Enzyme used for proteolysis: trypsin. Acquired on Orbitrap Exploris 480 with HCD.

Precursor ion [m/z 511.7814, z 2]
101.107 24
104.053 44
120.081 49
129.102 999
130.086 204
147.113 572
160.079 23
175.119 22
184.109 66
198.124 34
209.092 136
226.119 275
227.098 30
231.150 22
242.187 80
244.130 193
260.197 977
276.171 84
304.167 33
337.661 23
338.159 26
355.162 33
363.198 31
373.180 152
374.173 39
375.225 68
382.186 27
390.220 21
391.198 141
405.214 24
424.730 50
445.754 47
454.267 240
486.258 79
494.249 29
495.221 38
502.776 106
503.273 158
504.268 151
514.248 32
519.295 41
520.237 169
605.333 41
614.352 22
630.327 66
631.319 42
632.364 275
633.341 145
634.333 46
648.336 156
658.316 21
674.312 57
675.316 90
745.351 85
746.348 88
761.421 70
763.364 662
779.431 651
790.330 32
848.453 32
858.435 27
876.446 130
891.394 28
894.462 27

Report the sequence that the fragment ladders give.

Precursor neutral mass is 1021.548 Da (m/z 511.7814, charge state 2+).

y ions in order from the C-terminus, measured from water plus a proton (19.018):
y1 147.113: +128.095 = K
y2 260.197: +113.084 = L/I
y3 375.225: +115.028 = D
y4 504.268: +129.043 = E
y5 632.364: +128.096 = K
y6 779.431: +147.067 = F
Remainder from the last y ion to MH+: 243.12 = a gap that fits D + K, or R + S (order open)

From a start of one proton (1.007), the b ions read from the N-terminal end:
b2 244.130: +243.123 = a gap that fits D + K, or R + S (order open)
b3 391.198: +147.068 = F
b4 519.295: +128.097 = K
b5 648.336: +129.041 = E
b6 763.364: +115.028 = D
b7 876.446: +113.082 = L/I
Remainder from the last b ion to MH+ minus water: 128.10 = K

Together the steps give (243.123 Da)FKEDLK, with each open stretch written as its mass. L stands for leucine or isoleucine, which have the same mass.

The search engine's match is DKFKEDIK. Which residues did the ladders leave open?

The gap of 243.123 is DK, calculated 243.122.
The peptide's calculated mass is 1021.544 Da.

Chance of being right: 99%
Fragment annotation:
m/z 101.107: imm(K)
m/z 120.081: imm(F)
m/z 129.102: y1-H2O+
m/z 130.086: y1-NH3+
m/z 147.113: y1+
m/z 226.119: b2-H2O+
m/z 242.187: y2-H2O+
m/z 244.130: b2+
m/z 260.197: y2+
m/z 276.171: internal KF
m/z 374.173: b3-NH3+
m/z 375.225: y3+
m/z 382.186: b6++
m/z 390.220: y6++
m/z 391.198: b3+
m/z 405.214: internal FKE
m/z 445.754: y7-NH3++
m/z 454.267: y7++
m/z 486.258: y4-H2O+
m/z 502.776: prec-H2O++
m/z 504.268: y4+
m/z 519.295: b4+
m/z 520.237: internal FKED
m/z 614.352: y5-H2O+
m/z 630.327: b5-H2O+
m/z 632.364: y5+
m/z 648.336: b5+
m/z 745.351: b6-H2O+
m/z 761.421: y6-H2O+
m/z 763.364: b6+
m/z 779.431: y6+
m/z 848.453: a7+
m/z 858.435: b7-H2O+
m/z 876.446: b7+